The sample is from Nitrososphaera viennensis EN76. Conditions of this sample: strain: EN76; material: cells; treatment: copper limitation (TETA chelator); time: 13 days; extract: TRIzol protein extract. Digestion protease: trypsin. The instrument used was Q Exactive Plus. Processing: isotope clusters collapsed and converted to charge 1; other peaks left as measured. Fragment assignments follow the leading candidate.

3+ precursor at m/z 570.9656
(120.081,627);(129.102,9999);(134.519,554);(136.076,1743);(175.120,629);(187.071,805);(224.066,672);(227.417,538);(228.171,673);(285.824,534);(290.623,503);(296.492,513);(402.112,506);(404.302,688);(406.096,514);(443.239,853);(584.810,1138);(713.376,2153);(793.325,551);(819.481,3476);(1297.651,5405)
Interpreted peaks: imm. F = 120.081, imm. Y = 136.076, y_1 = 175.120, b_2 = 187.071, int VK = 228.171, y_3-17 = 443.239, y_9(2+) = 584.810, y_11(2+) = 713.376, y_6 = 819.481, y_10 = 1297.651
Top hit: ADVKEAYDVFLRER - highly likely
Modifications: none; Calculated monoisotopic mass: 1709.8737 Da; Precursor error: +0.8 ppm; Share of listed intensity explained: 53%; Source protein: Putative aldolase LsrF (lsrF, A0A060HEH8); Protein positions: 246-259; Protein's organism: Nitrososphaera viennensis; Stretches of unproven order: A1-D2, A6-D8, V9-E13